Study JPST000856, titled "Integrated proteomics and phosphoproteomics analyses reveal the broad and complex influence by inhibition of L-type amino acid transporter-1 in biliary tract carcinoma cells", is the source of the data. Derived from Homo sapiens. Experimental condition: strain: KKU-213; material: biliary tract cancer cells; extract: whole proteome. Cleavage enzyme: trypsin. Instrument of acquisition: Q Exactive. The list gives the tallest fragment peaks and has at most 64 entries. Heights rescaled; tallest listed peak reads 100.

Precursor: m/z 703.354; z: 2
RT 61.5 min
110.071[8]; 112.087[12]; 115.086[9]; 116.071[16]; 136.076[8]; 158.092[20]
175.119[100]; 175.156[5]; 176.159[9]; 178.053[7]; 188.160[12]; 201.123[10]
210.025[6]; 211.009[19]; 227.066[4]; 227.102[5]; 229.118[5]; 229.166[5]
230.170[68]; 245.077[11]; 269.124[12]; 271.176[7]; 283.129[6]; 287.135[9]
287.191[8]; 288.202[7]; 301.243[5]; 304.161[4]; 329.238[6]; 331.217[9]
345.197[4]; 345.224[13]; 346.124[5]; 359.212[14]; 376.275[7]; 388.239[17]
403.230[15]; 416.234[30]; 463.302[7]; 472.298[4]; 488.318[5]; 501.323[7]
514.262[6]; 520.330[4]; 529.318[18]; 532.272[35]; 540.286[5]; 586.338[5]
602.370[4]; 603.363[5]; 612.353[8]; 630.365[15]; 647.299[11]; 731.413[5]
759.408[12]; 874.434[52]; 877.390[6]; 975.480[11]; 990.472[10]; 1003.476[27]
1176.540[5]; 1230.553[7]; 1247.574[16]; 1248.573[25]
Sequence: [TMT6plex]-GELTEDEVER, 0.99
PTMs: a TMT 6/10/11-plex tag on the N-terminus
Chemical formula: C55[13C]4H97N14[15N]O24
Intensity explained: 66%
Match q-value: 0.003
Species: Homo sapiens
Termini: one end was not made by the enzyme
Order not shown by the fragments: none
Labelled peaks: 112.087 (immonium R-17), 158.092 (y1-17), 175.119 (y1), 201.123 (internal EV-28), 227.066 (internal ED-18), 229.118 (internal EV), 230.170 (intact tag), 245.077 (internal ED), 287.135 (y2-17), 287.191 (b1), 304.161 (y2), 346.124 (internal TED), 388.239 (a2), 403.230 (y3), 416.234 (b2), 501.323 (a3), 514.262 (y4-18), 529.318 (b3), 532.272 (y4), 602.370 (a4), 612.353 (b4-18), 630.365 (b4), 647.299 (y5), 731.413 (a5), 759.408 (b5), 874.434 (b6), 877.390 (y7), 975.480 (a7), 990.472 (y8), 1003.476 (b7)